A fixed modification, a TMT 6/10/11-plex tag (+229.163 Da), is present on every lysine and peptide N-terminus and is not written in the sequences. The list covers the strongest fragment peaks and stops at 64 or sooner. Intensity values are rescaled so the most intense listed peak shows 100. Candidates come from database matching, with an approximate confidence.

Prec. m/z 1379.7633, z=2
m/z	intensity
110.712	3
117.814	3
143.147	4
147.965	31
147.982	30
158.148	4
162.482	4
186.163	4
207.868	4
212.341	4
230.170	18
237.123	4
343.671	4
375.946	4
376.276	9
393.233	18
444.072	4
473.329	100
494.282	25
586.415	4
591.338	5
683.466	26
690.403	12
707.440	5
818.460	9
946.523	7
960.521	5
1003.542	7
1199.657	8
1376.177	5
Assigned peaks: 230.170 -> tag ion, 376.276 -> y1, 393.233 -> b1, 473.329 -> y2, 494.282 -> b2, 586.415 -> y3, 591.338 -> b3, 683.466 -> y4, 690.403 -> b4, 818.460 -> b5, 946.523 -> b6, 1003.542 -> b7, 1199.657 -> b9
Likeliest peptide: YTPVQQGPVGINVTYGGDPIPK, very high
Modified residues: only the fixed ones | Molecular formula: C121[13C]8H202N28[15N]2O36 | Theoretical neutral mass: 2757.5107 Da | Precursor mass error: +0.5 ppm | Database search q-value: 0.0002

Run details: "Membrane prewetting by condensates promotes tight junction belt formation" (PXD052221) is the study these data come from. Sample: Canis lupus familiaris. Proteins were subjected to digestion with trypsin. MS used: Orbitrap Fusion Lumos.